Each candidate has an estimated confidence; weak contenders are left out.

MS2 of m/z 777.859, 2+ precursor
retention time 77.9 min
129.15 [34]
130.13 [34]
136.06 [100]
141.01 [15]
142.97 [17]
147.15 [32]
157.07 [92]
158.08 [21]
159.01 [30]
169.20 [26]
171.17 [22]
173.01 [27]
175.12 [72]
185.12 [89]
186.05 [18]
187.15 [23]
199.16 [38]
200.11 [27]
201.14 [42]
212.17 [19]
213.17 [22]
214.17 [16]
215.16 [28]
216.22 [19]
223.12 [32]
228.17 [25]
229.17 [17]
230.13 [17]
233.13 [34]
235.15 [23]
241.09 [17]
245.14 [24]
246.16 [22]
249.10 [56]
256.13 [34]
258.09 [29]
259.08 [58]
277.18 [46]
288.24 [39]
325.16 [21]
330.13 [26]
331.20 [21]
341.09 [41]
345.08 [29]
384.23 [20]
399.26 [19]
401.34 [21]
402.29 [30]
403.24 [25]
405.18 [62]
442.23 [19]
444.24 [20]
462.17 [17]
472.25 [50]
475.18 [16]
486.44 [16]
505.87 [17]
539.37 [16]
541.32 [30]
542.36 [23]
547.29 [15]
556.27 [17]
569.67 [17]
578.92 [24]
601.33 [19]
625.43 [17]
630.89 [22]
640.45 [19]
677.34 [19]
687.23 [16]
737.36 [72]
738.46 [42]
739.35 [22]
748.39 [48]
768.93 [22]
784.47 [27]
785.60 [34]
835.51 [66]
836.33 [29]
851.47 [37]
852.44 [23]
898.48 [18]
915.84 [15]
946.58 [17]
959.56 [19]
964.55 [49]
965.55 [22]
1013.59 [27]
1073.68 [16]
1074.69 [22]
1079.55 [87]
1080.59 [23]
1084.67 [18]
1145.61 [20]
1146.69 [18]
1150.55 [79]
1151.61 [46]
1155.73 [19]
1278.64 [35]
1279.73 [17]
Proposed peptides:
1) M[Oxidation]EQADESFEALLR (near certain)
PTMs: oxidation on M1
Calculated monoisotopic mass: 1553.7032 Da
Precursor neutral mass: 1553.703 Da
Order taken from the database: M1-E2
Fragment ions: y1-H2O+ (157.07), y1+ (175.12), a2+ (249.10), b2-H2O+ (259.08), b2+ (277.18), y2+ (288.24), y3-NH3+ (384.23), y3+ (401.34), b3+ (405.18), y4+ (472.25), y5+ (601.33), y6+ (748.39), precursor-H2O++ (768.93), y7+ (835.51), y7+ 13C (836.33), y8+ (964.55), y8+ 13C (965.55), y9+ (1079.55), y9+ 13C (1080.59), y10+ (1150.55), y10+ 13C (1151.61), y11+ (1278.64), y11+ 13C (1279.73)

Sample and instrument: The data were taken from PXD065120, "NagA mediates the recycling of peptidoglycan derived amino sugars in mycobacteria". Taxon: Mycolicibacterium smegmatis. Sample details: material: whole cells; medium: Middlebrook 7H9; time: mid-exponential phase (OD600 0.8); genotype: wild type. Protease for the digest: trypsin. MS used: Orbitrap Fusion. Fragment m/z values are accurate only to about 0.5.